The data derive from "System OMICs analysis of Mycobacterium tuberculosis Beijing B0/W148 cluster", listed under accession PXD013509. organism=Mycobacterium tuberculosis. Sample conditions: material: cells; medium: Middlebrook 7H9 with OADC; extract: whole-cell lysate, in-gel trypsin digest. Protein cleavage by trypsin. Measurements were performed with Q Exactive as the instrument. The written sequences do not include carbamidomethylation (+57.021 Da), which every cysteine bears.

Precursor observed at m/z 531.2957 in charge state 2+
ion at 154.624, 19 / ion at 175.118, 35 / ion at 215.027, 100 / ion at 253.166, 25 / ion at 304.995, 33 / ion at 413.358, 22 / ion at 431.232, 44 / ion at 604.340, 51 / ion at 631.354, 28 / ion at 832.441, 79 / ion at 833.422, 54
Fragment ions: {"y1": 175.118, "y3": 431.232, "b5": 631.354, "b2-NH3": 253.166}
Sequence: IRVFDQQR
Conf.: fairly high, 90%
PTMs: none; Molecular formula: C46H76N16O13; Error: -0.9 ppm; Share of listed intensity explained: 27%; Cleavages seen: 2 of 7; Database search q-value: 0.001; Protein: GTP cyclohydrolase 1 (folE, P9WN57); Residues: 13-20; Organism: Mycobacterium tuberculosis; Measured neutral mass: 1060.577 Da; Residues whose order the peaks leave open: I1-D5